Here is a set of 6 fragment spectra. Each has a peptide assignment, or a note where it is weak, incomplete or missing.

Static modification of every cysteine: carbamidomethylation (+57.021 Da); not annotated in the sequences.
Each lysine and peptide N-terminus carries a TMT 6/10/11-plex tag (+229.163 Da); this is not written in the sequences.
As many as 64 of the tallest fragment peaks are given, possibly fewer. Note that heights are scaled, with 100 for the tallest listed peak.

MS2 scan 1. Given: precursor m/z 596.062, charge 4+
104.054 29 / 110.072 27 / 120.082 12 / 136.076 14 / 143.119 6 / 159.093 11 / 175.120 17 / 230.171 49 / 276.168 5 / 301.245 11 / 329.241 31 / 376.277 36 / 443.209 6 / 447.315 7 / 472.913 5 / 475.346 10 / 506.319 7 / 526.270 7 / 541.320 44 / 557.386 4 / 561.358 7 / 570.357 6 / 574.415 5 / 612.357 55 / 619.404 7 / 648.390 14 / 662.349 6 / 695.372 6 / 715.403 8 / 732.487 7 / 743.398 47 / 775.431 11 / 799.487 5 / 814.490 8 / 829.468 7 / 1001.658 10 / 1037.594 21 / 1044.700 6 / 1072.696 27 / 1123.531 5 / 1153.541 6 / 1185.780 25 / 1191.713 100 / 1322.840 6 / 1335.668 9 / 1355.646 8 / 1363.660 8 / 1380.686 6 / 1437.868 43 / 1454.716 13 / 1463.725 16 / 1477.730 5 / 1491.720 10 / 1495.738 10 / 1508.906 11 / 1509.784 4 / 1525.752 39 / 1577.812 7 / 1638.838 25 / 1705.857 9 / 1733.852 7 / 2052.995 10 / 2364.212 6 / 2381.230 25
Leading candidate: no peptide assigned

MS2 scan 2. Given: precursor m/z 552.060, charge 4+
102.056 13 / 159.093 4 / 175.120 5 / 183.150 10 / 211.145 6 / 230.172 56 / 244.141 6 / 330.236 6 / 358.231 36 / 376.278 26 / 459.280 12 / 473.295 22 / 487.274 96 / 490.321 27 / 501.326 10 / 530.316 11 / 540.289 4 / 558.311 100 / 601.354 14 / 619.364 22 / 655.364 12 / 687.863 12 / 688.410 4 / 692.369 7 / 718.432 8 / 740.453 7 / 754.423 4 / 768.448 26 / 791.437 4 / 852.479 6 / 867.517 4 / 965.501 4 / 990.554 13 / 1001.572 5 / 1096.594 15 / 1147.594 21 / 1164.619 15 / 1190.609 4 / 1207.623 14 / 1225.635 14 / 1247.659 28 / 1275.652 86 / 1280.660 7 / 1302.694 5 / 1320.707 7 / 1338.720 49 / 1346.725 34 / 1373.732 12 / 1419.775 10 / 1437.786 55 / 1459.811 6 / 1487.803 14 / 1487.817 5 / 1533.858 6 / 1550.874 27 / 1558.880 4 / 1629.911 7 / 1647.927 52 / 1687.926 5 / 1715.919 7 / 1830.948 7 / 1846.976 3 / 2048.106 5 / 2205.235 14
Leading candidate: QEAPLVLEQVLVENK with a calcium ion in place of two protons (+37.947 Da) (unlocalised) (prob. 90%)
Protein's organism: Cupriavidus necator
Assignments:
376.278 y1
490.321 y2
619.364 y3
718.432 y4
1225.635 y8
1338.720 y9
1437.786 y10
1550.874 y11
1647.927 y12
358.231 b1
487.274 b2
558.311 b3
655.364 b4
768.448 b5
867.517 b6
1147.594 b8
1275.652 b9
1487.803 b11
1715.919 b13
473.295 y2-NH3
601.354 y3-H2O
1207.623 y8-H2O
1320.707 y9-H2O
1419.775 y10-H2O
1533.858 y11-NH3
1629.911 y12-H2O
330.236 a1
459.280 a2
530.316 a3
740.453 a5
1247.659 a9
1459.811 a11
1687.926 a13
2205.235 precursor
183.150 internal PL-CO
211.145 internal PL
102.056 Imm-E
230.172 tag ion

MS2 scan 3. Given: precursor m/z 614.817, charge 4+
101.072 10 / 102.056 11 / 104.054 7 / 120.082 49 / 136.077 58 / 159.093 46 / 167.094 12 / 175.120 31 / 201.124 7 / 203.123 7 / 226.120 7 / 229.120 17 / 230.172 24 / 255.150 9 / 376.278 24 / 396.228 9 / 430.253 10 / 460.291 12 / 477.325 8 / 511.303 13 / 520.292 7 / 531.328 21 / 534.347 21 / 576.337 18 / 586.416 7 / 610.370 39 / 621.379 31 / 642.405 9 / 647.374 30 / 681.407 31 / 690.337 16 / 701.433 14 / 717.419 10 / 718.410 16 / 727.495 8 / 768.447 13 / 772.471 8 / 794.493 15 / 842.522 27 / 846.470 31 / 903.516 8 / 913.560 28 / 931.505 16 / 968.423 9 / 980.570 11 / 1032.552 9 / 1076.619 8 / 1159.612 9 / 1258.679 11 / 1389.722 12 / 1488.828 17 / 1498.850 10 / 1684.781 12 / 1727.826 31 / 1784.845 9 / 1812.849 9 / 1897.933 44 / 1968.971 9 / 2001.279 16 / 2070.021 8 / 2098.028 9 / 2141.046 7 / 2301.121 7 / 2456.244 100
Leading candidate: no peptide assigned

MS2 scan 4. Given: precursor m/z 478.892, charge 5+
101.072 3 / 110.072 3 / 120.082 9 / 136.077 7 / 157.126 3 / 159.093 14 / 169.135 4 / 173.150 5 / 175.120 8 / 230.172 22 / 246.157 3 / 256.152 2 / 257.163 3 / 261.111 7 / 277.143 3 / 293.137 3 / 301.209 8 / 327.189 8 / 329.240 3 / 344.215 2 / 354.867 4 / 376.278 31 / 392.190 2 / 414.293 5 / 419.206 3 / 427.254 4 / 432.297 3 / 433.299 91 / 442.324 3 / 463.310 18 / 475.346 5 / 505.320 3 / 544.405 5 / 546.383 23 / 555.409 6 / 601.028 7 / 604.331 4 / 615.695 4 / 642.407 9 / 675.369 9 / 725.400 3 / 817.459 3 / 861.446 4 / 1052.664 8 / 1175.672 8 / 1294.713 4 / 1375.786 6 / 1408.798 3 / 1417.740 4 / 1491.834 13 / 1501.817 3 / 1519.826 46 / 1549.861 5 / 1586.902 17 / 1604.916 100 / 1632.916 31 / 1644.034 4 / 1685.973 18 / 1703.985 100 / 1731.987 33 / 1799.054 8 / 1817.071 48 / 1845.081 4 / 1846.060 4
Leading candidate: ALIDKEQPQLVILGK plus a calcium ion in place of two protons (+37.947 Da), site not determined (prob. 90%)
Protein's organism: Cupriavidus necator
Assignments:
376.278 y1
433.299 y2
546.383 y3
301.209 b1
414.293 b2
642.407 b4
1294.713 b7
1519.826 b9
1632.916 b10
1731.987 b11
1845.081 b12
1846.060 y12-H2O
1501.817 b9-H2O
1491.834 a9
1604.916 a10
1703.985 a11
1817.071 a12
101.072 Imm-Q
230.172 tag ion

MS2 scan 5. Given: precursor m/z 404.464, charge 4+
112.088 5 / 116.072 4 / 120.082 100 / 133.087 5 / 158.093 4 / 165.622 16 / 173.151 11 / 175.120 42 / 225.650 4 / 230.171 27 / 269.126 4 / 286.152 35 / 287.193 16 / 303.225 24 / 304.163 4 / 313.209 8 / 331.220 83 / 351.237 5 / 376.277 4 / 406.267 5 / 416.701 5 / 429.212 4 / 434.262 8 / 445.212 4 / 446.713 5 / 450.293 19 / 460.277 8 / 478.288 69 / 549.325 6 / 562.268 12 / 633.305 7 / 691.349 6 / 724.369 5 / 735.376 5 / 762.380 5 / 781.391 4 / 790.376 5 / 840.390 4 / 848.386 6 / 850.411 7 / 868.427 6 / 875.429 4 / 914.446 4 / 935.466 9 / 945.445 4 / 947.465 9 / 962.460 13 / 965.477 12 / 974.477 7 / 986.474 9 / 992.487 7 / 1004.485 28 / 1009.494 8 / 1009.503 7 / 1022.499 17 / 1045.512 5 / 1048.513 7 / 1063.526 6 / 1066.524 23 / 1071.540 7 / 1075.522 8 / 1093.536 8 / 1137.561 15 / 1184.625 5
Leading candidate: TFAGPSTGIIVER, carrying a calcium ion in place of two protons (+37.947 Da) at an undetermined site (prob. 90%)
Assignments:
175.120 y1
724.369 y6
1009.503 y9
1066.524 y10
1137.561 y11
331.220 b1
478.288 b2
549.325 b3
158.093 y1-NH3
1048.513 y10-H2O
460.277 b2-H2O
303.225 a1
450.293 a2
112.088 Imm-R-NH3
120.082 Imm-F
230.171 tag ion

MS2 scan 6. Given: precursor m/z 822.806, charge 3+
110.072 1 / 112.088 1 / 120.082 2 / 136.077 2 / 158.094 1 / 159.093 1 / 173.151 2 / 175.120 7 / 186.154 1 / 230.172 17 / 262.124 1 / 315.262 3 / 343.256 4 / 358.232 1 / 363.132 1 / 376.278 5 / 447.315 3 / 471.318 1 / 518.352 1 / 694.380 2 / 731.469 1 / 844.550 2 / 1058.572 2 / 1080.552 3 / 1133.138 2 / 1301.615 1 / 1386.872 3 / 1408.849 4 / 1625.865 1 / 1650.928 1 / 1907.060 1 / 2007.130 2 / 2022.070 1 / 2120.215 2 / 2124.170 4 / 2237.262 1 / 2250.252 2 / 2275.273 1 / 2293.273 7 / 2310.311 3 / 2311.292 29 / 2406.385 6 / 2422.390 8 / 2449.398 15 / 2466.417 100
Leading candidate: ISNLQTGDKVNVTGVLATR and a sodium ion in place of a proton (+21.982 Da), position not fixed by the fragments (prob. 40%)
Assignments:
175.120 y1
1386.872 y11
2124.170 y18
343.256 b1
1080.552 b8
1650.928 b11
2007.130 b15
2120.215 b16
158.094 y1-NH3
2275.273 b18-NH3
315.262 a1
2466.417 precursor
112.088 Imm-R-NH3
230.172 tag ion

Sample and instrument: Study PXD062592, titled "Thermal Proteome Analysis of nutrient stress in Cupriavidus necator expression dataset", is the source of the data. Sample origin: Cupriavidus necator H16. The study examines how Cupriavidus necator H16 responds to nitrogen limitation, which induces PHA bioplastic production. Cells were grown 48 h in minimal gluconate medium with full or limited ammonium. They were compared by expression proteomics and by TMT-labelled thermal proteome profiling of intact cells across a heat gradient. Proteins were cut into peptides with trypsin. These spectra were measured on Q Exactive. Fragment peaks have been charge-reduced to 1+ wherever their charge could be determined.